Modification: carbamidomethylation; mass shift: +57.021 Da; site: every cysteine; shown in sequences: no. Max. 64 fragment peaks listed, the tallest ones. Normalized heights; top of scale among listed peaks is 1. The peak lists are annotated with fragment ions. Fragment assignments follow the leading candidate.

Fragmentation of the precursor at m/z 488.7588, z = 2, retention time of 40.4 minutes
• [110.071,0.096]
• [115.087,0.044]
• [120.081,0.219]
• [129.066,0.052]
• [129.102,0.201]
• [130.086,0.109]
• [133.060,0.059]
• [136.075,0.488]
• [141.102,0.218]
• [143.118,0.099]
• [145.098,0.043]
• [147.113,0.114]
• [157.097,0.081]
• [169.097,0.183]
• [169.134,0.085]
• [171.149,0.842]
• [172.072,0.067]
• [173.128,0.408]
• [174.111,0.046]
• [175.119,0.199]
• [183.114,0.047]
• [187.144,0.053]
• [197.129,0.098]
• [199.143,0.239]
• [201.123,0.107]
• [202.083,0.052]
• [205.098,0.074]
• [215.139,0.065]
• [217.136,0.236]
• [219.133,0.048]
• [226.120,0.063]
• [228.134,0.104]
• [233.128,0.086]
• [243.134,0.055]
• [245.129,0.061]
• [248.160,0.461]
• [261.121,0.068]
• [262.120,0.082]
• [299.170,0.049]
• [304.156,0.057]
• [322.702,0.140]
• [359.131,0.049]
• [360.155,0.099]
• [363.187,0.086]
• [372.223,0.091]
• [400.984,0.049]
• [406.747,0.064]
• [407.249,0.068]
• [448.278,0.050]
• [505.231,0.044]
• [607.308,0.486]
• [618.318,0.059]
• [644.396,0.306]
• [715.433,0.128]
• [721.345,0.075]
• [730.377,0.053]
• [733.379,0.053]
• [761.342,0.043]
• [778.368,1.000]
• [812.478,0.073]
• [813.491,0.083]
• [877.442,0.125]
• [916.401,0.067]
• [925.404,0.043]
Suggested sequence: none found
Observed mass: 975.503 Da

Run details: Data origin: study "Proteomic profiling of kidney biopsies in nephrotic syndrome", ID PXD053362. Sample: Homo sapiens. The digest was prepared with trypsin. How were the spectra acquired? On Orbitrap Exploris 480, using HCD.